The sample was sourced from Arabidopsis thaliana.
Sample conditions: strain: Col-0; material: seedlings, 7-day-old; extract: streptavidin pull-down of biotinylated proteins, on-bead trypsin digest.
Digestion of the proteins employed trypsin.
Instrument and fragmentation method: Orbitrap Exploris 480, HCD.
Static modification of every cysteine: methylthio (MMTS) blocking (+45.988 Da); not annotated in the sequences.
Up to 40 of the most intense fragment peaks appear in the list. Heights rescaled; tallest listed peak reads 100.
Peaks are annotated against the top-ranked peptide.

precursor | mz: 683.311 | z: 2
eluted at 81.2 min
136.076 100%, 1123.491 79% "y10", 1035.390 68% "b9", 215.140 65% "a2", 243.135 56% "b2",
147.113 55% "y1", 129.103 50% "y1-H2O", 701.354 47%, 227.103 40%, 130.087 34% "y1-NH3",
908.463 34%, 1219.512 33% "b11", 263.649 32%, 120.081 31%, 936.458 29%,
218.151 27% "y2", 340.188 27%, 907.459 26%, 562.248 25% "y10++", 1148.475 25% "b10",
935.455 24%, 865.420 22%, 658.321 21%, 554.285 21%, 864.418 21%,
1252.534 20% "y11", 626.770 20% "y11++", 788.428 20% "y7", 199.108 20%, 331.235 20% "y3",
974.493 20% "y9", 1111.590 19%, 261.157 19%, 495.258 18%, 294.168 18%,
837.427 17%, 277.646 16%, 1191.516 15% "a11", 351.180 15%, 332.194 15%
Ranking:
1) LECADDRADLAK, 0.99
Modified residues: only the fixed ones
Elemental formula: C54H92N16O21S2
Calculated mass: 1364.6064 Da
Intensity explained: 50%
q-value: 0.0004
Measured neutral mass: 1364.607 Da
Specificity: one end was not made by the enzyme